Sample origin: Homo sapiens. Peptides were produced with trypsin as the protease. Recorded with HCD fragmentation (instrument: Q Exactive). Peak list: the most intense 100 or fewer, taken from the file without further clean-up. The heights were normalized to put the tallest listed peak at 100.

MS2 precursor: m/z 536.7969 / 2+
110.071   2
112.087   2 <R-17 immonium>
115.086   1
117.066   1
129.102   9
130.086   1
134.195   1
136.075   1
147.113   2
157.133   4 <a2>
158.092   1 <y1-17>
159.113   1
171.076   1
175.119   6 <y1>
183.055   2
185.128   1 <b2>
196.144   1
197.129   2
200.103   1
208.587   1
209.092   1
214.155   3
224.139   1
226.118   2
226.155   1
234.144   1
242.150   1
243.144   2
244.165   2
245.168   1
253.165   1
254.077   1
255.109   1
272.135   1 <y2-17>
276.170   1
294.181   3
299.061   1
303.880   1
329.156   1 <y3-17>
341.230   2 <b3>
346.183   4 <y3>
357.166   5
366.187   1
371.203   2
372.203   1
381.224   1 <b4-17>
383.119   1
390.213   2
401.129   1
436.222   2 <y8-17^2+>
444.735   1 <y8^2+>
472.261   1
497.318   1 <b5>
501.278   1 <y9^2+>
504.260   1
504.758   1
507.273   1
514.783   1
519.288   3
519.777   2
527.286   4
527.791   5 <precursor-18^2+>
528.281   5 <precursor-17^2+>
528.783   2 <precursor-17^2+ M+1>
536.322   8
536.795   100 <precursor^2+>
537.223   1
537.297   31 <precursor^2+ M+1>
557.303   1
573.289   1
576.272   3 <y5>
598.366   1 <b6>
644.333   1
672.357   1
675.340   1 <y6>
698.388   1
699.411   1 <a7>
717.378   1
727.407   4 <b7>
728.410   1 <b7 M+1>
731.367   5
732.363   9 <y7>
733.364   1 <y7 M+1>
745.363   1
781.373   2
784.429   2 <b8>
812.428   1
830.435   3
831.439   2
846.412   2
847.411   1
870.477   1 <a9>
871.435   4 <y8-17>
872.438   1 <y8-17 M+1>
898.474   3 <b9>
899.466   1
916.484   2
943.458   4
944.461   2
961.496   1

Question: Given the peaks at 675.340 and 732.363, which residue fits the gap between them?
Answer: Delta = 57.023; match: glycine (G) (residue mass 57.021).

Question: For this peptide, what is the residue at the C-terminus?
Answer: Arginine (R)

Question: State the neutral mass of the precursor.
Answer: By the relation M = (m/z − 1.00728) × 2, M is 1071.579 Da.

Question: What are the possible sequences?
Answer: ALRGVTEGNR, very high, 99%